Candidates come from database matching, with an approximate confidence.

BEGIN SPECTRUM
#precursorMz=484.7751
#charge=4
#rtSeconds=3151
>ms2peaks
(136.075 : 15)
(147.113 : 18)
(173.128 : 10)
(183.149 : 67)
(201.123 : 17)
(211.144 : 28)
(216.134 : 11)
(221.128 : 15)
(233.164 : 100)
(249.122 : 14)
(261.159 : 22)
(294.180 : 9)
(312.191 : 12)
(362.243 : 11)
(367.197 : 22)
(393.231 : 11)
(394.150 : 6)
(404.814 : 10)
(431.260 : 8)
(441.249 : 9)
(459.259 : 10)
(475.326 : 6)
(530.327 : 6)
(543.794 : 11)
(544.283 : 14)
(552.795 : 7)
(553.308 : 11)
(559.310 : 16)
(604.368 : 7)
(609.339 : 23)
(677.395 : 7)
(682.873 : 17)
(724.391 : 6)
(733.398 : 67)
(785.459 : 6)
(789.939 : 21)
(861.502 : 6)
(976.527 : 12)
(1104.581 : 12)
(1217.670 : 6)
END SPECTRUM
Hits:
1) FIPLTFLQDKEELSKK: very strong
Modifications: none
Calculated mass: 1935.0717 Da
Share of listed intensity explained: 85%
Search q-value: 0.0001
Protein match: N-terminal acetyltransferase A complex subunit NAT1 (NAT1, P12945)
Position in protein: 313-328
Peaks accounted for: y1 = 147.113, int. LS-CO = 173.128, int. IP-CO = 183.149, int. LS = 201.123, int. IP = 211.144, int. SK = 216.134, int. TF-CO = 221.128, a2 = 233.164, int. TF = 249.122, b2 = 261.159, int. PLT-H2O = 294.180, int. PLT = 312.191, y3 = 362.243, y7²⁺ = 431.260, int. PLTF = 459.259, y4 = 475.326, y9-H2O²⁺ = 543.794, y9-NH3²⁺ = 544.283, y9²⁺ = 552.795, y14³⁺ = 559.310, y5 = 604.368, y10²⁺ = 609.339, y11²⁺ = 682.873, y12-H2O²⁺ = 724.391, y6 = 733.398, y13²⁺ = 789.939, y7 = 861.502, y8 = 976.527, y9 = 1104.581, y10 = 1217.670

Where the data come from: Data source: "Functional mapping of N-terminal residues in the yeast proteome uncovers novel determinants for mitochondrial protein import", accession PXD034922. Taxonomy: Saccharomyces cerevisiae. Sample details: strain: BY4741; material: cells; genotype: ARD1-protein A tagged; treatment: bait Ard1p (NatA); extract: IgG affinity purification of translating ribosomes (sel-TRAP). The proteins underwent trypsin digestion. Setup: Q Exactive, HCD.